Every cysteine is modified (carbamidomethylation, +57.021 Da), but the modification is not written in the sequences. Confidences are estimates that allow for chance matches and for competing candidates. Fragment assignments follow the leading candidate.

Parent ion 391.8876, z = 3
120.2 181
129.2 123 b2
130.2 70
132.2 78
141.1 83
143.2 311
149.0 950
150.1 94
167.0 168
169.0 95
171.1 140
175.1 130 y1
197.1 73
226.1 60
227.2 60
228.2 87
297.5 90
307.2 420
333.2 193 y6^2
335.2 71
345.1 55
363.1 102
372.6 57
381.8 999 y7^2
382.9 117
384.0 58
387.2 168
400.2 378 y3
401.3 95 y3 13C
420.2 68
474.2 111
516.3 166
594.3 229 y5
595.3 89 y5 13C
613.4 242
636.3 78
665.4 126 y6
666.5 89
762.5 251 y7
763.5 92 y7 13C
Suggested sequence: AGLGIPAGHPQR, 99%
Monoisotopic mass: 1172.6414 Da | Matched intensity: 38% | Backbone bonds with an ion: 6 of 11 | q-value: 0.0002 | From protein: Glutathione S-transferase family protein (KEC54_14670, A0AAX3W8U4) | Taxon: Methylorubrum extorquens | Precursor neutral mass: 1172.641 Da

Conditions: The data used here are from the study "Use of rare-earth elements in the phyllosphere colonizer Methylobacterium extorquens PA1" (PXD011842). This sample is of Methylorubrum extorquens PA1 origin. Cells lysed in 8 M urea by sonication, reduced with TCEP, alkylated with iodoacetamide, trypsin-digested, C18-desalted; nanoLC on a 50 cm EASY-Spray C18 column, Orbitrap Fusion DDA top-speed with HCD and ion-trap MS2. Experimental condition: strain: PA1; material: bacterial cells; setting: in planta (Arabidopsis thaliana phyllosphere). The protease used was trypsin. Instrument: Orbitrap Fusion, HCD. Fragment m/z values are accurate only to about 0.5.